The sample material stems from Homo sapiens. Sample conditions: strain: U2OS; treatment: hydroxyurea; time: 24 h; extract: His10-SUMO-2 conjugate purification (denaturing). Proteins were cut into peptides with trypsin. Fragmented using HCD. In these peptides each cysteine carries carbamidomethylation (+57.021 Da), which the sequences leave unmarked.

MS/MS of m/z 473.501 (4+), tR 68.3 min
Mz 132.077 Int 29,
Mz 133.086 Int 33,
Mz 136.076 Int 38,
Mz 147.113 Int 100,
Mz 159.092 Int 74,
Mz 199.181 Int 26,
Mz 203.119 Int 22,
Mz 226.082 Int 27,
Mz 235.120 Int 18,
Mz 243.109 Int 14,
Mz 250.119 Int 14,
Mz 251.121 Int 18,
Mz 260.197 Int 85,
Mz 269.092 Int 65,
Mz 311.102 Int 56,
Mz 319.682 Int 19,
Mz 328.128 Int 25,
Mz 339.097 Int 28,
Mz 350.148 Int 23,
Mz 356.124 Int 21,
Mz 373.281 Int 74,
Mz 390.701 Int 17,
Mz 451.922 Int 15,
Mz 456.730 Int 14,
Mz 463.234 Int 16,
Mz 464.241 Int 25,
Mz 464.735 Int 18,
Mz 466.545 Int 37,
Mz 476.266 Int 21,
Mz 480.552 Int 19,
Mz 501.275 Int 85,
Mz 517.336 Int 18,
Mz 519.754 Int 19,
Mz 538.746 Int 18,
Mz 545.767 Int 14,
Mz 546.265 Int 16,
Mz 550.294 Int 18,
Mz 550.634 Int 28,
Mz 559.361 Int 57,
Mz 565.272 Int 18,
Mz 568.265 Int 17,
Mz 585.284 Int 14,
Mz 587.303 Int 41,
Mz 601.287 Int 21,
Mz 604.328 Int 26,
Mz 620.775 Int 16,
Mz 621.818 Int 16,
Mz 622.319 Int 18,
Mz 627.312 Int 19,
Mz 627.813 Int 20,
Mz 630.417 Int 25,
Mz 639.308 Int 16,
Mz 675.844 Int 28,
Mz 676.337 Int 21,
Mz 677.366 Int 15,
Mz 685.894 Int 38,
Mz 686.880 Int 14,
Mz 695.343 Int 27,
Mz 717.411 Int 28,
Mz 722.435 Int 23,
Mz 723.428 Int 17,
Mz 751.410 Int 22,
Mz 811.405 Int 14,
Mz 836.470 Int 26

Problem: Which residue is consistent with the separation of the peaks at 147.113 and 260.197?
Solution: The match is leucine or isoleucine (L/I): gap 113.084, residue mass 113.084.

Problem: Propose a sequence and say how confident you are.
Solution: NQFMQRLHNYWLLK (prob. 99%)

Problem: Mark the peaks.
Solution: 147.113 y1 | 260.197 y2 | 501.275 y11³⁺ | 159.092 imm W | 373.281 y3 | 559.361 y4 | 136.076 imm Y | 685.894 y10²⁺ | 550.634 y12³⁺+i | 226.082 b2-NH3 | 836.470 y6 | 350.148 internal YW | 751.410 y11²⁺ | 519.754 b8-NH3²⁺ | 550.294 y12³⁺ | 463.234 internal YWL | 243.109 b2 | 585.284 b9²⁺

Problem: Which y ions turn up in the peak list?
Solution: y1, y2, y3, y4, y6, y10, y11 and y12.

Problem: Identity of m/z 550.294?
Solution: Ion y12³⁺ is the peak at m/z 550.294: the last 12 residues (FMQRLHNYWLLK), charge 3+.

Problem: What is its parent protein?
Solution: Bromodomain and PHD finger-containing protein 3 (BRPF3, Q9ULD4), residues 497 to 510.